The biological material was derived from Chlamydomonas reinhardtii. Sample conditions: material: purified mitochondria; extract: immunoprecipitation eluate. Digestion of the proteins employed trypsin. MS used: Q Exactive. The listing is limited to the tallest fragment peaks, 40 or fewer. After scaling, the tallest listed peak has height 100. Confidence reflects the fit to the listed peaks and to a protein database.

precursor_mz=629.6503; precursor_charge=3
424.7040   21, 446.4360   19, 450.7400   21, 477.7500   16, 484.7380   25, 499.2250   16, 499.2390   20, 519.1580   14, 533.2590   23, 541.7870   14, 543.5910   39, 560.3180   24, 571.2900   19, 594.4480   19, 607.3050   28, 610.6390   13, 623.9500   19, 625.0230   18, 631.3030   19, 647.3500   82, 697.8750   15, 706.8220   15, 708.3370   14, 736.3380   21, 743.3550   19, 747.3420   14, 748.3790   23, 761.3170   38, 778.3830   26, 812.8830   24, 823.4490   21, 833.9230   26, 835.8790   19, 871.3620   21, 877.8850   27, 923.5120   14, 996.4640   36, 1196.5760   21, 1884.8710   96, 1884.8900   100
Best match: VGQMDHTINIMSTGVQR
Certainty: 90%
Modified residues: none | Elemental formula: C77H131N25O26S2 | Monoisotopic mass: 1885.9139 Da | Error: +8.1 ppm | Share of listed intensity explained: 18% | Bonds covered: 5 of 16 | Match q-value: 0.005 | Protein's organism: Chlamydomonas reinhardtii | Neutral mass: 1885.929 Da | Order taken from the database: V1-N9, T13-G14, V15-R17
Fragment assignments:
560.32 → y5
647.35 → y6
743.36 → b14++
778.38 → y7
996.46 → b9